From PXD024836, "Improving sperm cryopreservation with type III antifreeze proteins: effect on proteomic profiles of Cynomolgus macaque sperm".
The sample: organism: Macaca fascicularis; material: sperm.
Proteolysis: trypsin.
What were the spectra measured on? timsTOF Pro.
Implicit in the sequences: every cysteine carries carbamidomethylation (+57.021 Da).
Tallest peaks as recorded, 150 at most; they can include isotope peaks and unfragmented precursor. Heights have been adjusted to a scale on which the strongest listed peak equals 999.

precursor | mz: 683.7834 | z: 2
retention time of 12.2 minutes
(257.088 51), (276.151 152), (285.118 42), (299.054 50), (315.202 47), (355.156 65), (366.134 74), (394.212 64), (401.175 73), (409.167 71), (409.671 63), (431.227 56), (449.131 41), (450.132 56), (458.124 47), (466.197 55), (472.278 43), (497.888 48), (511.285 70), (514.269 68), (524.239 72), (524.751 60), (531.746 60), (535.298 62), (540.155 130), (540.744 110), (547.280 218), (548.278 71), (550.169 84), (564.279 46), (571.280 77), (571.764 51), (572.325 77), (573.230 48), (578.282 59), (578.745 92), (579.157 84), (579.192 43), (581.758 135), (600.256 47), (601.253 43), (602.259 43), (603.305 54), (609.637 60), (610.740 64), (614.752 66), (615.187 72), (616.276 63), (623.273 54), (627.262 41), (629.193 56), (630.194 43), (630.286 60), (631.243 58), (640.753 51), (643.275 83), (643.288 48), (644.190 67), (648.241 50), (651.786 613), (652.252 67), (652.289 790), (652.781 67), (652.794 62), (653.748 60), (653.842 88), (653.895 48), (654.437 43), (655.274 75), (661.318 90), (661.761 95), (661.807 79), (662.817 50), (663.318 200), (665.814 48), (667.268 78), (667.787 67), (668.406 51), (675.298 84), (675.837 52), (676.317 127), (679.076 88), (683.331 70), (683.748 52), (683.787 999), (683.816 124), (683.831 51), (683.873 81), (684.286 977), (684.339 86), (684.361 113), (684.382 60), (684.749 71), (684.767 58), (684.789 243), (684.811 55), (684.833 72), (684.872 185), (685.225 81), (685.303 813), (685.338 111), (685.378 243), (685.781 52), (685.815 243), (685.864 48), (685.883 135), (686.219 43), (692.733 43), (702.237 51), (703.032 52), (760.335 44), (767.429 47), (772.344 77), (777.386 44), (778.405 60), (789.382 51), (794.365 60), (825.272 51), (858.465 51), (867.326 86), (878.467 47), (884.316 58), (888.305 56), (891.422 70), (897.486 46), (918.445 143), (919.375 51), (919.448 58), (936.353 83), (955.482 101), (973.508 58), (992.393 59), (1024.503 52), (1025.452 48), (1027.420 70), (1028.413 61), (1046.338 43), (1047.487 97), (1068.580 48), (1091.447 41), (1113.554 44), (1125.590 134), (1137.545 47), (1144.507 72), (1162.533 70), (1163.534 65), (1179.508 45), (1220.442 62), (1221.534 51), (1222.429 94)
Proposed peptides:
1. GM[Oxidation]DEELERDEK | 90%
Modified residues: oxidation on M2 | Elemental formula: C53H87N15O25S | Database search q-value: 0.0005 | Order taken from the database: E5-L6, R8-D9
Marked peaks: 276.151 [y2+]; 449.131 [b4+]; 524.239 [y8++]; 547.280 [y4+]; 548.278 [y4+ isotope]; 581.758 [y9++]; 610.740 [b10++]; 651.786 [precursor-CH4SO++]; 652.289 [precursor-CH4SO++ isotope]; 652.794 [precursor-CH4SO++ 2nd isotope]; 655.274 [y10++]; 676.317 [y5+]; 683.787 [precursor++]; 918.445 [y7+]; 919.448 [y7+ isotope]; 1027.420 [b9-CH4SO+]; 1047.487 [y8+]; 1144.507 [y9-H2O+]; 1162.533 [y9+]; 1163.534 [y9+ isotope]; 1220.442 [b10+]